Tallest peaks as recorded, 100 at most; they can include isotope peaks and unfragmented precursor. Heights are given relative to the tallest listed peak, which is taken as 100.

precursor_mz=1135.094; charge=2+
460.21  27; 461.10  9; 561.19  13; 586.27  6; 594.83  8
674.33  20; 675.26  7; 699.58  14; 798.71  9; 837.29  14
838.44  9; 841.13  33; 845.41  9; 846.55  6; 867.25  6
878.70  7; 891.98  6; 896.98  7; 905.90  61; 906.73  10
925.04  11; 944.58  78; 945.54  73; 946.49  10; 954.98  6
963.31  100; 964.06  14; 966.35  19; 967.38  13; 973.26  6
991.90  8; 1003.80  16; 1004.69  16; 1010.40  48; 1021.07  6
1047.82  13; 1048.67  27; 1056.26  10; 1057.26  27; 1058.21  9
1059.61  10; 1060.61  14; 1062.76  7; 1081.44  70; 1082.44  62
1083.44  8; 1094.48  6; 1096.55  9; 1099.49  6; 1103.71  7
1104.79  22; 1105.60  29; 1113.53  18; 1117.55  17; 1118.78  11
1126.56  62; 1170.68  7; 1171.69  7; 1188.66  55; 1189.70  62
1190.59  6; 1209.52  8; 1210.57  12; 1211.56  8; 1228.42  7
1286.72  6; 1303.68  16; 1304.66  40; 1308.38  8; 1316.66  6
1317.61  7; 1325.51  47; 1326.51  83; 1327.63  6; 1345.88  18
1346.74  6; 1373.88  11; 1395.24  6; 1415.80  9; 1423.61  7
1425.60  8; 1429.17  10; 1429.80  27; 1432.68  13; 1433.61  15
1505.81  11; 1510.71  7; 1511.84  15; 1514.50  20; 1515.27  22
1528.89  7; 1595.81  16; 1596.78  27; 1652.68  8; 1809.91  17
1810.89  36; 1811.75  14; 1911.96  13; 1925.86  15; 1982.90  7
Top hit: (tmt)-DDTIYEDEDVK(tmt)EAIR 99%
Calculated monoisotopic mass: 2268.1527 Da | Share of listed intensity explained: 35% | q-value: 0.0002 | Measured neutral mass: 2268.173 Da
Marked peaks: 845.41 [y5]; 944.58 [y6]; 1059.61 [y7]; 1188.66 [y8]; 594.83 [y8^2]; 1303.68 [y9]; 1432.68 [y10]; 1595.81 [y11]; 1809.91 [y13]; 905.90 [y13^2]; 963.31 [y14^2]; 460.21 [b2]; 561.19 [b3]; 674.33 [b4]; 837.29 [b5]; 966.35 [b6]; 1081.44 [b7]; 1210.57 [b8]; 1325.51 [b9]; 1170.68 [y8-H2O]; 1286.72 [y9-NH3]; 461.10 [b2 M+1]; 675.26 [b4 M+1]; 838.44 [b5 M+1]; 846.55 [y5 M+1]; 967.38 [b6 M+1]; 1211.56 [b8 M+1]

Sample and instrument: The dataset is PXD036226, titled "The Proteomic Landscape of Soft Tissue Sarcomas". The sample was sourced from Homo sapiens. Experimental condition: material: formalin-fixed paraffin-embedded tumour tissue; clinical group: soft tissue sarcoma; mixed: 10 sarcoma patient samples plus pooled reference; fraction: high-pH fraction 05. Protein digestion was performed with trypsin. The fragmentation method was CID, and the measurements were made on Orbitrap Fusion Lumos. Fragment masses are of low resolution, good to about 0.5 m/z.